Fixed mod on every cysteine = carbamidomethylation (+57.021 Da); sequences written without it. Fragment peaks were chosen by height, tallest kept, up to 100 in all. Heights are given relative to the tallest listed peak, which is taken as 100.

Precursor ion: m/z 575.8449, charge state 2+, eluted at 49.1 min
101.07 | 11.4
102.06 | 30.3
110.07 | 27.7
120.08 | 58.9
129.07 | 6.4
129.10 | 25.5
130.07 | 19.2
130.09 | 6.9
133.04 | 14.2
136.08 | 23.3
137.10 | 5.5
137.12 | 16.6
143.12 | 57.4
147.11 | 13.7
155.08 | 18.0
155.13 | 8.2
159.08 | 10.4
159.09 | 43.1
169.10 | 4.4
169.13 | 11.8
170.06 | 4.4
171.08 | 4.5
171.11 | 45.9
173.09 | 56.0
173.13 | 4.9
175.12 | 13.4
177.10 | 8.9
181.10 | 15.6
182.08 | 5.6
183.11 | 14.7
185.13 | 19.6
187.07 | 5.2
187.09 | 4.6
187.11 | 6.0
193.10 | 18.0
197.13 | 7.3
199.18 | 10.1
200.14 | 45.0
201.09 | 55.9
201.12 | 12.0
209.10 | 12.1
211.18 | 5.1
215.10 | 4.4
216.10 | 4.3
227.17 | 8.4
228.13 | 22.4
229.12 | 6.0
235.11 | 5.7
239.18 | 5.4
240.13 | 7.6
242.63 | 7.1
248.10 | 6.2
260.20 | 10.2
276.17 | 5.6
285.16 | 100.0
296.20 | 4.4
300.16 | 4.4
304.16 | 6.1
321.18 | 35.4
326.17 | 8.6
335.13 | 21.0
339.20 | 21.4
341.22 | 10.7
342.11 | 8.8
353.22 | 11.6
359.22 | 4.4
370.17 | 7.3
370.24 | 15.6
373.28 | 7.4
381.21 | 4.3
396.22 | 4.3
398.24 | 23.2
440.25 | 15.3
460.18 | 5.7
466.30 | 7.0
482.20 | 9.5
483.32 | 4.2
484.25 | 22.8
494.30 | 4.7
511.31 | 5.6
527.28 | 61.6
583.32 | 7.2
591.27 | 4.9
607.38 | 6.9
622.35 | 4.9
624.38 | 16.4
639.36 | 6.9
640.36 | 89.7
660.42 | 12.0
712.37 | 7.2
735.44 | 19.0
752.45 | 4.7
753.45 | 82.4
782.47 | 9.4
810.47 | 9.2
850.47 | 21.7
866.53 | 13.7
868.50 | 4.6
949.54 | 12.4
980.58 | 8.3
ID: GINILISTPGR(+10)
Posterior probability: 0.99
Close rivals: nothing close
Modified residues: a heavy SILAC label on R11
Mass error: +0.6 ppm
Matched intensity: 37%
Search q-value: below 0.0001
From protein: ATP-dependent DNA helicase DDX31 (DDX31, Q9H8H2)
Residues: 356-366
Species: Homo sapiens
Stretches of unproven order: G1-I2, P9-G10
Peak identities: y1 at 185.13; y3 at 339.20; y4 at 440.25; y5 at 527.28; y6 at 640.36; y7 at 753.45; y8 at 866.53; y9 at 980.58; b2 at 171.11; b3 at 285.16; b4 at 398.24; y7-H2O at 735.44; b4-NH3 at 381.21; b5-NH3 at 494.30; b6-NH3 at 607.38; b10-NH3 at 949.54; a2 at 143.12; a4 at 370.24; int(INI) at 341.22

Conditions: Species: Homo sapiens. Sample details: strain: HEK293T; material: nuclear extract pull-down; extract: mononucleosome pull-down, in-gel digest; bait: H2AK119ub1 mononucleosome and unmodified H2A mononucleosome mixed. Digestion: trypsin. The instrument was Q Exactive, and the fragmentation method was HCD.